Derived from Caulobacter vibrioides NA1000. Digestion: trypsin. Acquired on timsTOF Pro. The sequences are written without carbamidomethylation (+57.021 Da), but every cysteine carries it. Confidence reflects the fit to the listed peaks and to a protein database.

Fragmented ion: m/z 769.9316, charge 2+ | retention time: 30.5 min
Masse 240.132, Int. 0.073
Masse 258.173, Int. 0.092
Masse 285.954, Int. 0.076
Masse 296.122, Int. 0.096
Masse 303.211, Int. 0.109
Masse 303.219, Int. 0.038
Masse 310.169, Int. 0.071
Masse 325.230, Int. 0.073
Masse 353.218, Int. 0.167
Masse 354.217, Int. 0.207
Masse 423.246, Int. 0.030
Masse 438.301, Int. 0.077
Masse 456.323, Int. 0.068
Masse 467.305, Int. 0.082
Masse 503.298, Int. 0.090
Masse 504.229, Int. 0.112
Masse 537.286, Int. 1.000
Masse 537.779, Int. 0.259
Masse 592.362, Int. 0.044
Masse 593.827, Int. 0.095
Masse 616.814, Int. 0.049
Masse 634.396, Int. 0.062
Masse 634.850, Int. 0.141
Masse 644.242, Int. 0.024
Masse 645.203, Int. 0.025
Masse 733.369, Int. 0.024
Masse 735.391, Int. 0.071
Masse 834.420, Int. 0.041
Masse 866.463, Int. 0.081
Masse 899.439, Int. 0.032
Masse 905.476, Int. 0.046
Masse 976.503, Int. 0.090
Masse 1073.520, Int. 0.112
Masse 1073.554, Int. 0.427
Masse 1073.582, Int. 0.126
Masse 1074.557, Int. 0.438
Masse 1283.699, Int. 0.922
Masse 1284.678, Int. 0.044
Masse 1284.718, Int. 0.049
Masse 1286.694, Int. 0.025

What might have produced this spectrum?
AALPIPAATTEAEKR
Est. probability: 99%
Runners-up: none close

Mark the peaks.
303.21 = y2 | 353.22 = b4 | 503.30 = y4 | 537.29 = y10^2+ | 593.83 = y11^2+ | 634.40 = b7 | 733.37 = y6 | 834.42 = y7 | 905.48 = y8 | 976.50 = y9 | 1073.55 = y10 | 1074.56 = y10 isotope | 1283.70 = y12

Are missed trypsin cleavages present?
1 missed: after K14.

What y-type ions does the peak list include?
y2, y4, y6, y7, y8, y9, y10, y11 and y12.

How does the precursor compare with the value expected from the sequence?
The error is +1.5 ppm, given a calculated m/z of 769.9305.

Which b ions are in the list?
b4 and b7.